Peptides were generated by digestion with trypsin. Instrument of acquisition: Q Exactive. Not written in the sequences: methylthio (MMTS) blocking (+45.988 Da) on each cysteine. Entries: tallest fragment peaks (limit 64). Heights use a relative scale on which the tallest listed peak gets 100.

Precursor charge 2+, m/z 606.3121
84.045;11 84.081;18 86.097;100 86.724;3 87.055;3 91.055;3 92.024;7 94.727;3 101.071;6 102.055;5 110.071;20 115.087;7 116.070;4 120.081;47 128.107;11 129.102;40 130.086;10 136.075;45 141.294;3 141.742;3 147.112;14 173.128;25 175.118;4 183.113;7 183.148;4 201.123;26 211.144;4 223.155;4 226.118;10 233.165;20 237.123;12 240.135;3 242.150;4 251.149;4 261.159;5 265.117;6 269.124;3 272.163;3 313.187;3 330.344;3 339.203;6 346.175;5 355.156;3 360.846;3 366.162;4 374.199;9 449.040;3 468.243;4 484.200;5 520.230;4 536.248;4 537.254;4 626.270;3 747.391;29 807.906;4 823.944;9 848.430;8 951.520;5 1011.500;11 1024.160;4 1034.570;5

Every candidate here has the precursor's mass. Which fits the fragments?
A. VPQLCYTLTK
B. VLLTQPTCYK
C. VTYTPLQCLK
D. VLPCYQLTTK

C, i.e. VTYTPLQCLK. The b and y ions that match come to 2 for A, 1 for B, 7 for C and 1 for D.

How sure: secure, 99%
Labelled peaks: 86.097 immonium L/I, 136.075 immonium Y, 129.102 y1-H2O+, 747.391 y6+, 201.123 b2+, 173.128 a2+, 84.081 immonium K-NH3, 147.112 y1+, 237.123 int. TY-CO, 1011.500 y8+, 84.045 immonium Q-NH3, 130.086 y1-NH3+, 374.199 y6++, 848.430 y7+, 183.113 b2-H2O+, 265.117 int. TY, 339.203 int. PLQ, 101.071 immonium Q, 346.175 b3-H2O+, 537.254 y4+, 211.144 int. PL, 242.150 int. LQ, 520.230 y4-NH3+, 183.148 int. PL-CO